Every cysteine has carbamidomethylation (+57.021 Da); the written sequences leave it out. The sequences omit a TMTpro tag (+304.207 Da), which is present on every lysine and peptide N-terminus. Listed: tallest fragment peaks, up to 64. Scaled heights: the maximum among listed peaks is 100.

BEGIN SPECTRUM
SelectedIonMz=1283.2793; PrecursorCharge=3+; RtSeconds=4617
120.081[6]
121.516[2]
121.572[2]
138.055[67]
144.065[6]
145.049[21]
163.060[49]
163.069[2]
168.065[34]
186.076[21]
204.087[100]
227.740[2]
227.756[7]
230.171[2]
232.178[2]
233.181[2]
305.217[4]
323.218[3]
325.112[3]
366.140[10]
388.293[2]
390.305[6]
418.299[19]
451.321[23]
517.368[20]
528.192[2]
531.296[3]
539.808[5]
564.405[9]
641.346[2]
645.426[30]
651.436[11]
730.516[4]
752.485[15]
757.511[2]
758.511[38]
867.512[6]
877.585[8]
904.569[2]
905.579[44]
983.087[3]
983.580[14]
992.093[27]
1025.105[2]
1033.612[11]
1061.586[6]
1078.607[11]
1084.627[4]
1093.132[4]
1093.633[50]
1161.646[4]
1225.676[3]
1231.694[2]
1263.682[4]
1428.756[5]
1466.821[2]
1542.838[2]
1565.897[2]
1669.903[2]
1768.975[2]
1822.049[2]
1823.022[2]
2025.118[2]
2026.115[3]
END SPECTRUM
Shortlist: {"LVQLFPN[+1864.6342]DTSLK": "fairly confident"}
Theoretical neutral mass: 3846.8039 Da; Mass error: +3.2 ppm; Matched intensity: 77%; Bonds covered: 10 of 11; Species: Homo sapiens; Observed mass: 3846.816 Da; Residues the ladder does not order: P6-N7
Peak labels: 120.081 (imm(F)) | 138.055 (ox HexNAc fragment) | 144.065 (ox HexNAc fragment) | 168.065 (ox HexNAc-2H2O) | 186.076 (ox HexNAc-H2O) | 204.087 (ox HexNAc) | 305.217 (tag ion) | 366.140 (ox HexHexNAc) | 390.305 (a1) | 418.299 (b1) | 451.321 (y1) | 517.368 (b2) | 528.192 (ox Hex2HexNAc) | 531.296 (y7-NH3 2+) | 539.808 (y7 2+) | 564.405 (y2) | 645.426 (b3) | 651.436 (y3) | 730.516 (a4) | 752.485 (y4) | 758.511 (b4) | 867.512 (y5) | 877.585 (a5) | 905.579 (b5) | 992.093 (Y0 2+) | 1061.586 (y7-NH3) | 1078.607 (y7) | 1093.633 (Y1 2+) | 1225.676 (y8) | 1231.694 (b8) | 1466.821 (y10) | 1565.897 (y11)

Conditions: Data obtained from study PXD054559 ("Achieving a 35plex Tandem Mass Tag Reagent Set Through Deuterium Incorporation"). The sample was obtained from Homo sapiens. Sample conditions: material: cells. Digestion of the proteins employed trypsin. For these spectra the fragmentation method was HCD.